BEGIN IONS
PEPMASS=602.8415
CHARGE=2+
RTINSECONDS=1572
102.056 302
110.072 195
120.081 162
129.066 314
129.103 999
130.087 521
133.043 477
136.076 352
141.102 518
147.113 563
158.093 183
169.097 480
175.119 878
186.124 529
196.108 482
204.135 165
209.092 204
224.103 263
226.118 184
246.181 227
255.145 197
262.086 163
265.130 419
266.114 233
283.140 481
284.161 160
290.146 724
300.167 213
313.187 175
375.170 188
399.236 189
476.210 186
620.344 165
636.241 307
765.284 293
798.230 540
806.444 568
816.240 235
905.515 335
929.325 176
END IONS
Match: [Carbamidomethyl]-NKVSVTC[Carbamidomethyl]LVK (low); NK[Carbamidomethyl]VSVTC[Carbamidomethyl]LVK (very low)
Observed mass: 1203.668 Da
Labelled peaks (best match):
m/z 147.113: y1 +K
m/z 246.181: y2 +V
m/z 620.344: y5 +TC[Carbamidomethyl]L
m/z 806.444: y7 +SV
m/z 905.515: y8 +V
m/z 300.167: b2 +[Carbamidomethyl]-NK
m/z 399.236: b3 +V
m/z 129.103: y1-H2O
m/z 130.087: y1-NH3
m/z 283.140: b2-NH3
m/z 375.170: int(TC[Carbamidomethyl]L)
m/z 133.043: C(cam) immonium

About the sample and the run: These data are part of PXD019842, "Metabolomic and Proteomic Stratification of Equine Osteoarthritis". Species: Equus caballus. Recorded for this sample: material: synovial fluid; extract: native (no depletion). The protein sample was treated with trypsin for digestion. Spectra from Q Exactive.